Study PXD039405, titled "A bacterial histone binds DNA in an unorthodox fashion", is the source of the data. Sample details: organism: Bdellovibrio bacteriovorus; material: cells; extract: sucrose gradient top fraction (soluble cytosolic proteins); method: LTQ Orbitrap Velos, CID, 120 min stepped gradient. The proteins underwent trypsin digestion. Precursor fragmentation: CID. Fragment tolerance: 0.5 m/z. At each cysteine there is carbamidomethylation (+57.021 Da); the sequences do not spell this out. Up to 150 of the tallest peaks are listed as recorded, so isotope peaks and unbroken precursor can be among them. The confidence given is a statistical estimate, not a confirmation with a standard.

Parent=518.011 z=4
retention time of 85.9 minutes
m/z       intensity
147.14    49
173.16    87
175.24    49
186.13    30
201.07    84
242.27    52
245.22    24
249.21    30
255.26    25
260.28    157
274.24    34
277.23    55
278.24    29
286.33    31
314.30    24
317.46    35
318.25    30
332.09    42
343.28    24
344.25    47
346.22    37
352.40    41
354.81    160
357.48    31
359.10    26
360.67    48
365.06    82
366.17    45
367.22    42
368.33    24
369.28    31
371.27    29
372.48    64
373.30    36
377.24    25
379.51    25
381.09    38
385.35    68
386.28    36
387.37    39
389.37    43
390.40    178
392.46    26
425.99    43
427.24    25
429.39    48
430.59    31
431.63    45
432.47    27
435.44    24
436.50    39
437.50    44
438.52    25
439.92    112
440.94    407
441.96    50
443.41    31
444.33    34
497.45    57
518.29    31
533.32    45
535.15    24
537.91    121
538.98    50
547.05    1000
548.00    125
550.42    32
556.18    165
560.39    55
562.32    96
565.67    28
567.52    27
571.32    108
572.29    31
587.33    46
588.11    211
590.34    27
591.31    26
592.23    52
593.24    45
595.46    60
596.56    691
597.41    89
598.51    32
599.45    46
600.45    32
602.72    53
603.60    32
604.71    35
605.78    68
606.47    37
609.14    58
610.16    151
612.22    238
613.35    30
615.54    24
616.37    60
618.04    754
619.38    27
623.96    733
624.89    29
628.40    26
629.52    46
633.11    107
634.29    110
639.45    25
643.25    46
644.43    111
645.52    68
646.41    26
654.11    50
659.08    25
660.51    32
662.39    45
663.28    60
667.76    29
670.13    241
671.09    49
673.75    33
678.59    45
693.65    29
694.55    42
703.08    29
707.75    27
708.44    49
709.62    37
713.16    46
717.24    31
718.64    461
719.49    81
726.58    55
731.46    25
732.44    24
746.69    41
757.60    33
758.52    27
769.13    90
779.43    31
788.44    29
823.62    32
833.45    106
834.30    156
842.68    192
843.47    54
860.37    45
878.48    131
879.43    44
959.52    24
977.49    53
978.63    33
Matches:
1. SLGQM[Oxidation]TPFVVLTAHGDHSR	almost certain
Mods: oxidation on M5; Share of listed intensity explained: 46%; Neutral mass: 2068.015 Da
Marked peaks: y1 (175.24) | y5 (571.32) | y6 (708.44) | y6++ (354.81) | y7 (779.43) | y7++ (390.40) | y8++ (440.94) | y10++ (547.05) | y10+++ (365.06) | y11++ (596.56) | y12++ (670.13) | y13++ (718.64) | y14++ (769.13) | y15++ (842.68) | y15+++ (562.32) | y17+++ (623.96) | b2 (201.07) | b5 (533.32) | b6 (634.29) | b7 (731.46) | b8 (878.48) | b8++ (439.92) | b9 (977.49) | y10-H2O++ (537.91) | y15-H2O++ (833.45) | a2 (173.16) | y5 iso1 (572.29) | b8 iso1 (879.43) | b9 iso1 (978.63)